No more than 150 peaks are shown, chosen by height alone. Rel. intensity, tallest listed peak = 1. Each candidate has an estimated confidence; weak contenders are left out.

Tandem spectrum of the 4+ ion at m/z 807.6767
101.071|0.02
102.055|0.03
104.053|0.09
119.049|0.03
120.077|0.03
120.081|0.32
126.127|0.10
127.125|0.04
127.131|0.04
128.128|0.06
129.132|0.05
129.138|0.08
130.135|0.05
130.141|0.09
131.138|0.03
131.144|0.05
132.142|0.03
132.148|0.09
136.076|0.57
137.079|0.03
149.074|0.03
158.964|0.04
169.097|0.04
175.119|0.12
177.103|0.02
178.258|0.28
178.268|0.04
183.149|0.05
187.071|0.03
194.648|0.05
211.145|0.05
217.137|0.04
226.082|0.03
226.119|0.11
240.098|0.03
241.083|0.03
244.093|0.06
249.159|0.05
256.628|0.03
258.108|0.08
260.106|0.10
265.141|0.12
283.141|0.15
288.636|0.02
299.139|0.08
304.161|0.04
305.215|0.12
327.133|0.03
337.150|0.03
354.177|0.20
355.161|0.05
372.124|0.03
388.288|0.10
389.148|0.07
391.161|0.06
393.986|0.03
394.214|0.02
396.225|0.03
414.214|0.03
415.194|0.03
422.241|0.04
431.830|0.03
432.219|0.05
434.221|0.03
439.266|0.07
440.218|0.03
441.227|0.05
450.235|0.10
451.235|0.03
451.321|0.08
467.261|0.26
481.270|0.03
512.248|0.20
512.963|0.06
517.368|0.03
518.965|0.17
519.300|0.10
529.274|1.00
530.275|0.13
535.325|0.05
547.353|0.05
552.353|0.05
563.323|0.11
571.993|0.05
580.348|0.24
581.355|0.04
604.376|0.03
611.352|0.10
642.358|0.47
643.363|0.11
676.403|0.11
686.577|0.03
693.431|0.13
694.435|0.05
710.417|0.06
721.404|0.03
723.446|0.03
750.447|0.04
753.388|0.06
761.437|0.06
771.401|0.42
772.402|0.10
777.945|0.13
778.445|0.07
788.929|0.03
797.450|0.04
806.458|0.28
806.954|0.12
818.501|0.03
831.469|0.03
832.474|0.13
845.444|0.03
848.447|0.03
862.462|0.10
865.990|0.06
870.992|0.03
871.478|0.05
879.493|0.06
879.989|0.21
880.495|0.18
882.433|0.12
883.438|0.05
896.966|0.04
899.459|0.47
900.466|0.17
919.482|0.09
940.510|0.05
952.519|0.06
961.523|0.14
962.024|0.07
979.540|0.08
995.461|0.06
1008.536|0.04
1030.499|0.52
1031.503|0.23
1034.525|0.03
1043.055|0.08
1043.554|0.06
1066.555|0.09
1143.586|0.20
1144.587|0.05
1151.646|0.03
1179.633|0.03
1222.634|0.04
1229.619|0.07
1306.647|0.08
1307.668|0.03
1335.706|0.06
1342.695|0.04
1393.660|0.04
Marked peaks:
175.119	y1
304.161	y2
432.219	y3
529.274	y4
265.141	y4^2+
642.358	y5
771.401	y6
899.459	y7
450.235	y7^2+
1030.499	y8
1143.586	y9
1306.647	y10
211.145	b2
396.225	b4
467.261	b5
580.348	b6
693.431	b7
750.447	b8
879.493	b9
1008.536	b10
777.945	b12^2+
879.989	b14^2+
961.523	b15^2+
1043.055	b16^2+
414.214	y3-H2O
415.194	y3-NH3
512.248	y4-NH3
256.628	y4-NH3^2+
753.388	y6-H2O
882.433	y7-NH3
441.227	y7-H2O^2+
563.323	b6-NH3
676.403	b7-NH3
862.462	b9-NH3
797.450	b13-H2O^2+
870.992	b14-H2O^2+
871.478	b14-NH3^2+
952.519	b15-H2O^2+
183.149	a2
439.266	a5
552.353	a6
169.097	internal PA
187.071	internal GE
226.082	internal EN-H2O
226.119	internal PQ
240.098	internal QE-H2O
244.093	internal EN
258.108	internal QE
260.106	internal MQ
283.141	internal PAN
299.139	internal YY-CO
327.133	internal YY
337.150	internal PQE-H2O
354.177	internal PANA
355.161	internal PQE
389.148	internal MQE
440.218	internal YYL
547.353	internal NK[TMTpro]
604.376	internal NK[TMTpro]G
101.071	immonium Q
102.055	immonium E
104.053	immonium M
120.081	immonium F
136.076	immonium Y
305.215	cleaved tag
126.127	reporter ion
127.125	reporter ion
127.131	reporter ion
128.128	reporter ion
129.132	reporter ion
129.138	reporter ion
130.135	reporter ion
130.141	reporter ion
131.138	reporter ion
131.144	reporter ion
132.142	reporter ion
132.148	reporter ion
137.079	immonium Y isotope
530.275	y4 isotope
581.355	b6 isotope
643.363	y5 isotope
694.435	b7 isotope
772.402	y6 isotope
778.445	b12^2+ isotope
880.495	b14^2+ isotope
883.438	y7-NH3 isotope
900.466	y7 isotope
962.024	b15^2+ isotope
1031.503	y8 isotope
1043.554	b16^2+ isotope
1144.587	y9 isotope
Ranked matches:
- LPANALLGEENK[TMTpro]GFYYLMQELPQER	firm
Error: +3.7 ppm; Share of listed intensity explained: 76%; Backbone bonds with an ion: 20 of 24; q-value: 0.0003; Source protein: Long-chain specific acyl-CoA dehydrogenase, mitochondrial (Acadl, P51174); Position in protein: 268-292; Precursor neutral mass: 3226.678 Da

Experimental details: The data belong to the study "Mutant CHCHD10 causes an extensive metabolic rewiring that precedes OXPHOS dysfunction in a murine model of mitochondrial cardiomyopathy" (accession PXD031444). Sample: Mus musculus. Recorded for this sample: material: heart. Digest: trypsin. Fragmentation: HCD; instrument: Orbitrap Fusion Lumos.